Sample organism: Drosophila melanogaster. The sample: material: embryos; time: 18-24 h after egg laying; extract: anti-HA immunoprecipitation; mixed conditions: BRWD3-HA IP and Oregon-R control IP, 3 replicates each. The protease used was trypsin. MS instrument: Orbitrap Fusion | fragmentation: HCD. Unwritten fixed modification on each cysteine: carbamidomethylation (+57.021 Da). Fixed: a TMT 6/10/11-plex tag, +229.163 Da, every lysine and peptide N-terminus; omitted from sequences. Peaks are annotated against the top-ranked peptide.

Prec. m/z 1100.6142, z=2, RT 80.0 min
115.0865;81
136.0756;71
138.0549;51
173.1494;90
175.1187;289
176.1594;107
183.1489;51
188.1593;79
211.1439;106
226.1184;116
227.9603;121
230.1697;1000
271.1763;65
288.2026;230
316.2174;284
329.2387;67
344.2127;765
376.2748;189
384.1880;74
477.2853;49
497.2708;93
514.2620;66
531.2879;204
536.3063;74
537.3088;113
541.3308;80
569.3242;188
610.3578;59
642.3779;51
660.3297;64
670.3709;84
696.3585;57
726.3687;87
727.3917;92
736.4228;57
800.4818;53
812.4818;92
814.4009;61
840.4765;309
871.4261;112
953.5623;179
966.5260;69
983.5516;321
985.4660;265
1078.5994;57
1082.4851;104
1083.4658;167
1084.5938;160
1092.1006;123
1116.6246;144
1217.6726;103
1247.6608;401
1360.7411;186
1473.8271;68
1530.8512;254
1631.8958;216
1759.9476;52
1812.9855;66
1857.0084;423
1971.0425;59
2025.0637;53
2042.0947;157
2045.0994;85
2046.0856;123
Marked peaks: y1 +R 175.1187; y2 +I 288.2026; y4 +NE 531.2879; y5 +E 660.3297; y8 +PLI 983.5516; y9 +T 1084.5938; y10 +Y 1247.6608; y11 +I 1360.7411; y12 +L 1473.8271; y13 +G 1530.8512; y14 +T 1631.8958; y15 +Q 1759.9476; y16 +P 1857.0084; b1 +N 344.2127; b3 +PQ 569.3242; b4 +T 670.3709; b5 +G 727.3917; b6 +L 840.4765; b7 +I 953.5623; b8 +Y 1116.6246; b9 +T 1217.6726; y2-NH3 271.1763; y4-NH3 514.2620; y8-NH3 966.5260; a1 316.2174; a3 541.3308; a4 642.3779; a6 812.4818; prec-NH3^2 1092.1006; internal PL-CO 183.1489; internal PL 211.1439; internal PQ 226.1184; internal PQTG 384.1880; internal PQTGL 497.2708; internal PQTGLI 610.3578; internal PLIENE 696.3585; Y immonium 136.0756; tag ion 230.1697
First choice: NPQTGLIYTPLIENEIR
Assignment confidence: near certain
Modified residues: only the fixed ones | Precursor mass error: +1.6 ppm | Matched intensity: 74% | Backbone bonds with an ion: 13 of 16 | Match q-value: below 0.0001 | Observed mass: 2199.214 Da | Order not shown by the fragments: P10-I12, N14-E15